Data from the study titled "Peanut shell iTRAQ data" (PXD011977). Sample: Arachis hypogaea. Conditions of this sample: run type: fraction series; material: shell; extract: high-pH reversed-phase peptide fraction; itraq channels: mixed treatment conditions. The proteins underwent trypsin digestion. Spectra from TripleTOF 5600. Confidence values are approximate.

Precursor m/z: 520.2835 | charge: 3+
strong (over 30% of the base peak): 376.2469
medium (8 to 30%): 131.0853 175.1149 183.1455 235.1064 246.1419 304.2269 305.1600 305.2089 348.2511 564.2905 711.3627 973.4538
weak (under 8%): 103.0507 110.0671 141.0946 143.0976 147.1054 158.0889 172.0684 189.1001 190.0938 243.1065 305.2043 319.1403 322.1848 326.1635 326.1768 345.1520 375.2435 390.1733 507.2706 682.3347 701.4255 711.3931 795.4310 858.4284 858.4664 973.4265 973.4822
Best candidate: (itraq8)-APLN(deam)FFGNAFR
Probability: 90%
Other contenders: (itraq8)-APLNFFGNAFR as its M+1 isotope [5%]
Formula: C67[13C]7H107N18[15N]O18; Precursor error: +2.6 ppm; Cleavages seen: 7 of 10; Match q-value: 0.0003
Annotation under the best match: 305.1600 -> y2-NH3; 319.1403 -> int. FGN; 322.1848 -> y2; 348.2511 -> a1; 376.2469 -> b1; 507.2706 -> y4; 564.2905 -> y5; 701.4255 -> b4; 711.3627 -> y6; 858.4284 -> y7; 973.4538 -> y8